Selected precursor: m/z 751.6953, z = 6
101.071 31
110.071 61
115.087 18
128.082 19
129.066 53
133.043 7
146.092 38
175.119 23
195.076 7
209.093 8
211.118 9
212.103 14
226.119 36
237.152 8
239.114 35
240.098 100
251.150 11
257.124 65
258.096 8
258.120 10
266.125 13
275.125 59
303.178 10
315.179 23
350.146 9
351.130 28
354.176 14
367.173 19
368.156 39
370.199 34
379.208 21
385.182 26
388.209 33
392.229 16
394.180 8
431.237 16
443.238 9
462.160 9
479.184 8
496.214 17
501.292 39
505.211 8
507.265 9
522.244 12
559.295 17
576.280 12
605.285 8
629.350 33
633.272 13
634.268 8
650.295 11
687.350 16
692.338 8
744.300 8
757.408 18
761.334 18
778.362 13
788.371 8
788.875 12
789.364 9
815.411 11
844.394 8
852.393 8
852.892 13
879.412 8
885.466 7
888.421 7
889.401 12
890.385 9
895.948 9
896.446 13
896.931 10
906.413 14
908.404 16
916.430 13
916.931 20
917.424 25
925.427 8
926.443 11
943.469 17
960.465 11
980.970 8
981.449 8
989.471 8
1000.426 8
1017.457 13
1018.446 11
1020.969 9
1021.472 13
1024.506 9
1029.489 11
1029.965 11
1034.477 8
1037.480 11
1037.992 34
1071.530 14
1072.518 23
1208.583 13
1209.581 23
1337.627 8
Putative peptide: HHLLQQQQQQQHQQQQQQQPQQQQQQHQ[Deamidated]QQQQQQR
Certainty: 45%
Next best: HHLLQQQQQQQHQQQQQQQPQQQQQQ[Deamidated]HQQQQQQQR [35%]
Neutral mass: 4504.128 Da
Fragment annotation for the leading candidate:
101.071: imm Q
110.071: imm H
175.119: y1
251.150: b4^2
275.125: b2
303.178: y2
315.179: b5^2
354.176: internal QQP
370.199: b3-H2O
379.208: b6^2
385.182: internal QQQ
388.209: b3
394.180: internal QQH
431.237: y3
443.238: b7^2
501.292: b4
507.265: b8^2
522.244: internal QQQH
559.295: y4
605.285: y9^2
629.350: b5
687.350: y5
692.338: y16^3
757.408: b6
788.875: y12-NH3^2
815.411: y6
852.892: y13-NH3^2
885.466: b7
895.948: b14^2
896.446: b14^2 iso1
916.931: y14-NH3^2
925.427: y14^2
926.443: y7-NH3
943.469: y7
989.471: y15^2
1029.489: y16-NH3^2
1037.992: y16^2
1072.518: y8
1209.581: y9
1337.627: y10

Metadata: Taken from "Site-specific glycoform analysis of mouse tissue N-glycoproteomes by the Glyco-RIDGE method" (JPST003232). Biological source: Mus musculus. Experimental condition: material: stomach. The digestion used trypsin. Measurements were performed with LTQ Orbitrap Velos as the instrument.